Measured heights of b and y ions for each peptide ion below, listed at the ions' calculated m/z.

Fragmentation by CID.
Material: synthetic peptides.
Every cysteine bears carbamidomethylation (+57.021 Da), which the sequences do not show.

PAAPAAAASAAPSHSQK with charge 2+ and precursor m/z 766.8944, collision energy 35
240.134;8 = b3
275.171;1 = y2
337.187;3 = b4
362.203;5 = y3
408.224;7 = b5
413.214;1 = y8^2
479.261;14 = b6
492.249;1 = y10^2
499.262;2 = y4
527.767;1 = y11^2
550.298;16 = b7
563.286;2 = y12^2
586.294;2 = y5
586.296;2 = b14^2
621.336;16 = b8
629.812;1 = b15^2
647.331;100 = y14^2
682.849;98 = y15^2
683.347;98 = y6
693.842;4 = b16^2
708.367;10 = b9
718.368;5 = y16^2
754.384;31 = y7
779.405;4 = b10
825.421;19 = y8
850.442;23 = b11
912.453;37 = y9
947.495;1 = b12
983.490;30 = y10
1034.526;1 = b13
1054.528;23 = y11
1125.565;8 = y12
1171.585;6 = b14
1196.602;3 = y13
1258.617;3 = b15
1293.655;18 = y14
1364.692;1 = y15
1386.676;1 = b16
1435.729;1 = y16

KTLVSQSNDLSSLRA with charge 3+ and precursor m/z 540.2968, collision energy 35
180.124;1 = y3^2
221.655;1 = b4^2
223.640;1 = y4^2
230.150;1 = b2
246.156;4 = y2
265.171;1 = b5^2
267.156;2 = y5^2
323.698;5 = y6^2
329.200;1 = b6^2
343.234;3 = b3
359.240;11 = y3
372.716;3 = b7^2
381.211;2 = y7^2
429.738;6 = b8^2
438.233;4 = y8^2
442.302;30 = b4
446.272;41 = y4
481.749;9 = y9^2
487.251;33 = b9^2
533.304;100 = y5
543.793;2 = b10^2
587.309;14 = b11^2
589.294;20 = y11^2
630.825;5 = b12^2
638.828;5 = y12^2
646.388;17 = y6
657.393;5 = b6
687.367;4 = b13^2
695.370;1 = y13^2
744.425;6 = b7
745.894;4 = y14^2
761.415;8 = y7
765.418;7 = b14^2
858.468;4 = b8
875.458;2 = y8
962.490;2 = y9
973.495;12 = b9
1086.579;2 = b10
1090.549;1 = y10
1173.611;1 = b11
1276.649;1 = y12

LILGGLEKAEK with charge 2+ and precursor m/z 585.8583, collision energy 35
227.175;16 = b2
276.155;1 = y2
340.259;4 = b3
347.193;4 = y3
359.211;1 = y6^2
387.721;2 = y7^2
397.281;2 = b4
412.766;1 = b8^2
416.232;5 = y8^2
448.284;1 = b9^2
454.302;2 = b5
472.774;100 = y9^2
475.287;7 = y4
512.805;1 = b10^2
529.316;14 = y10^2
567.386;3 = b6
604.330;5 = y5
696.429;4 = b7
717.414;3 = y6
774.436;11 = y7
824.524;2 = b8
831.457;43 = y8
895.561;4 = b9
944.541;88 = y9
1024.604;13 = b10
1057.625;1 = y10

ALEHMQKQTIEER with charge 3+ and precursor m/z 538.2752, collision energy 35
175.119;8 = y1
185.128;11 = b2
217.106;1 = y3^2
226.119;1 = b4^2
273.648;2 = y4^2
304.162;50 = y2
314.171;2 = b3
324.172;1 = y5^2
355.668;1 = b6^2
388.201;8 = y6^2
419.716;7 = b7^2
433.204;54 = y3
451.230;12 = b4
452.248;20 = y7^2
483.745;42 = b8^2
516.278;16 = y8^2
534.269;1 = b9^2
546.288;35 = y4
582.270;64 = b5
590.811;16 = b10^2
647.336;100 = y5
650.327;39 = y10^2
655.332;22 = b11^2
710.329;42 = b6
714.849;89 = y11^2
719.853;8 = b12^2
771.391;7 = y12^2
775.394;28 = y6
838.424;43 = b7
903.489;3 = y7
966.483;2 = b8
1031.548;2 = y8
1067.530;1 = b9
1162.589;2 = y9
1180.614;1 = b10

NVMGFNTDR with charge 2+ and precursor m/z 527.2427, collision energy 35
175.119;2 = y1
214.119;21 = b2
253.122;1 = y4^2
290.146;1 = y2
345.159;16 = b3
355.167;1 = y6^2
391.194;3 = y3
402.181;4 = b4
420.687;11 = y7^2
470.221;4 = y8^2
505.237;12 = y4
549.249;4 = b5
652.305;7 = y5
663.292;2 = b6
709.326;44 = y6
764.340;1 = b7
840.367;100 = y7
879.367;1 = b8
939.435;1 = y8

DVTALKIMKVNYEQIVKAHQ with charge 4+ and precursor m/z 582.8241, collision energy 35
215.103;11 = b2
242.137;2 = y4^2
275.164;1 = y7^3
284.135;3 = y2
291.672;1 = y5^2
316.150;4 = b3
318.179;1 = y8^3
334.200;1 = b9^3
348.214;2 = y6^2
355.172;5 = y3
367.223;1 = b10^3
371.229;1 = b7^2
387.187;3 = b4
405.237;1 = b11^3
410.547;1 = y10^3
412.243;5 = y7^2
443.570;4 = y11^3
476.764;2 = y8^2
483.267;11 = y4
486.268;7 = y12^3
500.271;6 = b5
502.606;3 = b13^3
529.949;100 = y13^3
545.292;6 = b14^3
550.331;11 = b10^2
558.296;10 = y9^2
567.643;22 = y14^3
582.987;1 = b15^3
607.352;4 = b11^2
610.342;16 = y15^3
615.317;20 = y10^2
628.366;3 = b6
664.852;19 = y11^2
671.715;20 = y17^3
682.387;2 = b18^3
688.884;3 = b12^2
695.420;12 = y6
728.073;56 = b19^3
728.899;53 = y12^2
738.421;2 = y19^3
741.451;7 = b7
753.405;13 = b13^2
794.419;5 = y13^2
817.435;14 = b14^2
823.478;4 = y7
850.961;14 = y14^2
872.491;6 = b8
873.977;6 = b15^2
915.009;4 = y15^2
923.511;1 = b16^2
952.521;2 = y8
971.551;3 = y16^2
987.558;1 = b17^2
1000.586;3 = b9
1023.077;1 = b18^2
1057.593;1 = y18^2
1099.654;1 = b10
1115.584;1 = y9
1213.697;1 = b11
1229.627;1 = y10
1328.696;1 = y11
1376.761;1 = b12

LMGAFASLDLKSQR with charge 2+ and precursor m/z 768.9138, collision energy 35
245.132;3 = b2
302.153;7 = b3
303.178;3 = y2
373.190;7 = b4
390.210;38 = y3
430.253;4 = y7^2
473.769;4 = y8^2
509.288;22 = y9^2
518.305;46 = y4
520.259;6 = b5
574.313;4 = b11^2
582.822;34 = y10^2
591.296;9 = b6
618.341;18 = y11^2
631.389;60 = y5
646.852;100 = y12^2
678.328;4 = b7
712.372;35 = y13^2
746.416;56 = y6
791.412;3 = b8
859.500;36 = y7
906.439;19 = b9
946.532;99 = y8
1017.569;83 = y9
1019.523;10 = b10
1147.618;14 = b11
1164.637;45 = y10
1234.650;4 = b12
1235.674;5 = y11
1292.696;22 = y12
1362.709;5 = b13
1423.736;1 = y13

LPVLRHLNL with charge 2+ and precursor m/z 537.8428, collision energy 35
211.144;5 = b2
246.145;6 = y2
290.202;1 = b5^2
310.213;5 = b3
358.732;5 = b6^2
359.229;5 = y3
383.240;1 = y6^2
415.274;21 = b7^2
423.297;3 = b4
432.774;7 = y7^2
472.295;41 = b8^2
481.301;100 = y8^2
496.288;6 = y4
579.398;6 = b5
652.389;9 = y5
716.457;11 = b6
765.473;14 = y6
829.541;18 = b7
864.541;13 = y7
943.584;1 = b8
961.594;3 = y8

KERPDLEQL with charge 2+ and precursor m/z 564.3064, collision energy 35
256.153;1 = b4^2
258.145;3 = b2
260.160;9 = y2
313.666;2 = b5^2
370.208;1 = b6^2
389.203;1 = y3
414.246;14 = b3
434.730;10 = b7^2
498.759;100 = b8^2
500.259;1 = y8^2
502.287;5 = y4
511.299;1 = b4
617.314;1 = y5
626.326;27 = b5
714.367;10 = y6
739.410;13 = b6
868.452;33 = b7
870.468;8 = y7
996.511;3 = b8
999.511;9 = y8

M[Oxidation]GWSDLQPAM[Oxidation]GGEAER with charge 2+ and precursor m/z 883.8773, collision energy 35
304.162;1 = y2
375.199;2 = y3
391.143;3 = b3
418.682;1 = y8^2
467.208;1 = y9^2
478.175;2 = b4
504.241;2 = y4
531.238;1 = y10^2
561.263;3 = y5
593.202;4 = b5
618.284;8 = y6
645.293;1 = y12^2
706.286;7 = b6
765.320;6 = y7
781.849;6 = y14^2
810.360;5 = y15^2
834.345;33 = b7
836.357;3 = y8
931.398;1 = b8
933.409;100 = y9
1002.435;2 = b9
1061.468;12 = y10
1149.470;3 = b10
1174.552;7 = y11
1206.492;2 = b11
1263.513;1 = b12
1289.579;6 = y12
1376.611;4 = y13
1392.556;3 = b13
1463.593;1 = b14
1562.690;1 = y14
1592.636;2 = b15
1619.712;1 = y15

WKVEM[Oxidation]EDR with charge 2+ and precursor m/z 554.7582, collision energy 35
175.119;7 = y1
272.150;1 = b4^2
283.616;1 = y4^2
290.146;12 = y2
315.182;15 = b2
345.668;1 = b5^2
348.137;1 = y5^2
397.671;3 = y6^2
410.189;1 = b6^2
414.250;15 = b3
419.188;3 = y3
461.719;23 = y7^2
467.702;1 = b7^2
543.293;8 = b4
566.224;9 = y4
690.328;1 = b5
695.266;33 = y5
794.335;100 = y6
819.371;9 = b6
922.430;3 = y7
934.398;12 = b7

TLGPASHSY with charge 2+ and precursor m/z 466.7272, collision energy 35
182.081;1 = y1
215.139;28 = b2
247.106;1 = y4^2
269.113;1 = y2
272.160;7 = b3
282.624;1 = y5^2
331.151;3 = y6^2
332.674;1 = b7^2
359.661;18 = y7^2
369.213;1 = b4
376.190;1 = b8^2
406.172;1 = y3
416.203;3 = y8^2
440.250;1 = b5
493.204;2 = y4
527.282;1 = b6
564.241;2 = y5
661.294;13 = y6
664.341;1 = b7
718.315;100 = y7
751.373;1 = b8
831.400;1 = y8